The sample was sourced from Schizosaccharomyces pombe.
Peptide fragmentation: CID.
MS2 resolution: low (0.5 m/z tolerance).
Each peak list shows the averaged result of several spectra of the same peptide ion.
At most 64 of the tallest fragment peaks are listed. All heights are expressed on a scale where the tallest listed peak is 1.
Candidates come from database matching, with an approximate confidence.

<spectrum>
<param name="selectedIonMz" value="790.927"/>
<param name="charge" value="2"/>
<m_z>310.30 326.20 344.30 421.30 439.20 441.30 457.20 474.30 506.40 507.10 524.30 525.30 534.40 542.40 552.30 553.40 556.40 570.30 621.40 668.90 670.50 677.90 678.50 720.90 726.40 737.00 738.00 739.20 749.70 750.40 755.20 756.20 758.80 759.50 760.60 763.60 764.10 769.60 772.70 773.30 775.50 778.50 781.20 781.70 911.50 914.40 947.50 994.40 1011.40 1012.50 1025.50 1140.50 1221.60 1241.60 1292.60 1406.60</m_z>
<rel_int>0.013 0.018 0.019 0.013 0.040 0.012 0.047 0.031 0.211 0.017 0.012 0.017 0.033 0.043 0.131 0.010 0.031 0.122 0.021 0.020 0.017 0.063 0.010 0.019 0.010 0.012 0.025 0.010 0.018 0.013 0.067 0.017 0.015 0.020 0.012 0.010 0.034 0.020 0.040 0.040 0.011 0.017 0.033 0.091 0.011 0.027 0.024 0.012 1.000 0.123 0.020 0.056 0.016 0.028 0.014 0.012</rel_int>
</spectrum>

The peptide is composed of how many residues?
14 amino acid residues.

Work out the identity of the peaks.
y9 2+	506.40
a5	542.40
b5-H2O	552.30
b5-H2O iso1	553.40
y5	556.40
b5	570.30
y11 2+	621.40
y12 2+	677.90
p-H2O 2+	781.70
y8	914.40
y9	1011.40
y9 iso1	1012.50
b9	1025.50
y10	1140.50
b11	1221.60
y11	1241.60
b12	1292.60

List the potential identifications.
ILLTEPPM(+15.99)NPVANR
Probability: 99%